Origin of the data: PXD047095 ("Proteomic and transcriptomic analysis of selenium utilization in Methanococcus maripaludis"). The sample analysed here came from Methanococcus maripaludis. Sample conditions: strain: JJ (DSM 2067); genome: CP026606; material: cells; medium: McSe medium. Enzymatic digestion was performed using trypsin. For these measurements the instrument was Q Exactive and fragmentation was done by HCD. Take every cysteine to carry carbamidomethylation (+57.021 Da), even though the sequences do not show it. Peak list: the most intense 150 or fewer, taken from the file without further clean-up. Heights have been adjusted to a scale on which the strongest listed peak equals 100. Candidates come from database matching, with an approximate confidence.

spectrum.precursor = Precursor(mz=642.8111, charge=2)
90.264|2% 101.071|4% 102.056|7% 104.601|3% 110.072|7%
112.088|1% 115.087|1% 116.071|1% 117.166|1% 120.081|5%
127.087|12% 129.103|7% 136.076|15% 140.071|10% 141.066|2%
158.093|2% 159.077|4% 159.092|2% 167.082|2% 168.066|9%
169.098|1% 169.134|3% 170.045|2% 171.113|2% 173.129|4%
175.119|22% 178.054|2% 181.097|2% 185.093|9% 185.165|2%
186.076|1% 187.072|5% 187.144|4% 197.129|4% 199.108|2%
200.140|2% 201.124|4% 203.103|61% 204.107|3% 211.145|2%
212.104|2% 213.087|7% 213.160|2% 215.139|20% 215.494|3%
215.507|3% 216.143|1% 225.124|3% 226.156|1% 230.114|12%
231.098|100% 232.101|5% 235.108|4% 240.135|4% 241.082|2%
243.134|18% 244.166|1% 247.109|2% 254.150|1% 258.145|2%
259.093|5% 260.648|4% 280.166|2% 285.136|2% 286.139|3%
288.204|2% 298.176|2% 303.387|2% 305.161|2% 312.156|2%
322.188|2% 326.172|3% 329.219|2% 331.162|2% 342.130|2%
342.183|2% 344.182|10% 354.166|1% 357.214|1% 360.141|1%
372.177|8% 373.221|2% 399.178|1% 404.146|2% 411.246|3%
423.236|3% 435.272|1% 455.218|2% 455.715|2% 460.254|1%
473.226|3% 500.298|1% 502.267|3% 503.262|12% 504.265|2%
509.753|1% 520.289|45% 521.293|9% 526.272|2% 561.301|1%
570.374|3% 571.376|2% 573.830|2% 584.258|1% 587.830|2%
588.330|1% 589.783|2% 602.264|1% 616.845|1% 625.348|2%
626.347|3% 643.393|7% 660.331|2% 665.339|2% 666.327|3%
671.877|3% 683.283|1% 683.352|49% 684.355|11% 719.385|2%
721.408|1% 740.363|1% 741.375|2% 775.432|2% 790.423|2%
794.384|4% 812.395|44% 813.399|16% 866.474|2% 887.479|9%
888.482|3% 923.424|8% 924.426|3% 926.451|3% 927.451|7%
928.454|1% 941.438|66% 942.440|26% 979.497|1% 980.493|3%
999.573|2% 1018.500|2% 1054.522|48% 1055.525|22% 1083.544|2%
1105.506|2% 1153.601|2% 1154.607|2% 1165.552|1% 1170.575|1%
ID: TEIEEYPTFR
Probability correct: 99%
Alternatives: nothing close
Intensity explained: 71%
Bond coverage: 8 of 9
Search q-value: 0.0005
Protein match: O-phospho-L-seryl-tRNA:Cys-tRNA synthase (MmarC7_0486, A6VGH9)
Position in protein: 128-137
Organism: Methanococcus maripaludis
Neutral mass: 1283.608 Da
Peak annotations: immonium E = 102.06 | immonium R-NH3 = 112.09 | immonium F = 120.08 | immonium Y = 136.08 | y1-NH3 = 158.09 | PT-CO internal = 171.11 | y1 = 175.12 | PT-H2O internal = 181.10 | PT internal = 199.11 | a2 = 203.10 | a2 isotope = 204.11 | b2-H2O = 213.09 | EI-CO internal = 215.14 | EI-CO internal isotope = 216.14 | EI-H2O internal = 225.12 | b2 = 231.10 | b2 isotope = 232.10 | EE-H2O internal = 241.08 | EI internal = 243.13 | EE internal = 259.09 | y2-NH3 = 305.16 | y2 = 322.19 | b3-H2O = 326.17 | y5 2+ = 342.18 | b3 = 344.18 | EIE-H2O internal = 354.17 | EIE internal = 372.18 | y3 = 423.24 | b4-H2O = 455.22 | b4 = 473.23 | y4-NH3 = 503.26 | y4-NH3 isotope = 504.27 | y4 = 520.29 | y4 isotope = 521.29 | b5-H2O = 584.26 | b5 = 602.26 | y5-H2O = 665.34 | y5-NH3 = 666.33 | y5 = 683.35 | y5 isotope = 684.36 | y6-H2O = 794.38 | y6 = 812.40 | y6 isotope = 813.40 | y7-H2O = 923.42 | y7-H2O isotope = 924.43 | y7 = 941.44 | y7 isotope = 942.44 | y8 = 1054.52 | y8 isotope = 1055.53 | y9-H2O = 1165.55